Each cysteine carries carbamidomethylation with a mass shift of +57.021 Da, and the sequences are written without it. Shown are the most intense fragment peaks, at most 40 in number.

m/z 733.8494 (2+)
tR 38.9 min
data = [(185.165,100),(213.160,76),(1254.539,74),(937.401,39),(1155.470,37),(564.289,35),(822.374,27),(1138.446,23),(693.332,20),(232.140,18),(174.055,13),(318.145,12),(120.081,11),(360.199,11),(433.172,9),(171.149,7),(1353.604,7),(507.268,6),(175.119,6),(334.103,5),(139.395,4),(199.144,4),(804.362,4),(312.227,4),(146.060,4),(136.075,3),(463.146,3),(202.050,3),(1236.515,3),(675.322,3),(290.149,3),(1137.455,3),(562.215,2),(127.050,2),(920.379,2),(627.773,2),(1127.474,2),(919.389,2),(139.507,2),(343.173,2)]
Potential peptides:
1) IVVW[Dioxidation]DEEGFQGR (0.90)
Molecular formula: C65H95N17O22; Source protein: Beta-crystallin A4 (CRYBA4, P11842); Protein positions: 28-39; Precursor neutral mass: 1465.684 Da
Marked peaks:
120.081  imm F
171.149  internal VV-28
175.119  y1
185.165  a2
199.144  internal VV
213.160  b2
232.140  y2
290.149  internal VW[Dioxidation]-28
312.227  b3
318.145  internal VW[Dioxidation]
334.103  internal W[Dioxidation]D
343.173  y3-17
360.199  y3
433.172  internal VW[Dioxidation]D
463.146  internal W[Dioxidation]DE
507.268  y4
562.215  internal VW[Dioxidation]DE
564.289  y5
627.773  y10^2
675.322  y6-18
693.332  y6
804.362  y7-18
822.374  y7
919.389  y8-18
920.379  y8-17
937.401  y8
1137.455  y9-18
1138.446  y9-17
1155.470  y9
1254.539  y10
1353.604  y11

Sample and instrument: The analysed material came from Bos taurus. Conditions of this sample: material: lens cortex (laser capture microdissected). Proteins were cut into peptides with trypsin. Instrument and fragmentation method: Q Exactive Plus, HCD.